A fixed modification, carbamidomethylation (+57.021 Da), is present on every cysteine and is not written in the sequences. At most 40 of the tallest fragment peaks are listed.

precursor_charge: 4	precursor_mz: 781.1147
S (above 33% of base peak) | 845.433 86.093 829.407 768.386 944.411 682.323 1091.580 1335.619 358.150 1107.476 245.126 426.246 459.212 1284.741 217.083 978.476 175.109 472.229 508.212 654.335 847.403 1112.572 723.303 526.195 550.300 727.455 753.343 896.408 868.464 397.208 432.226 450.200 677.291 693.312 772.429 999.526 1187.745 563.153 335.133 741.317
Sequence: MTKPPVQEMVDELQGPFSYDFSYWAR (about even, 60%); else another sequence or form (about even, 40%)
Measured neutral mass: 3120.430 Da
What each peak is: immonium L/I 86.093 | y3 432.226 | y5 682.323 | b12(2+) 693.312 | y7 944.411 | y8 1107.476

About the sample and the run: The biological source of the sample is Homo sapiens. Sample conditions: strain: 201B7 induced pluripotent stem cell line (passage 32); material: cell lysate tryptic digest. Digested with trypsin. The experiment used TripleTOF 5600 as its mass spectrometer.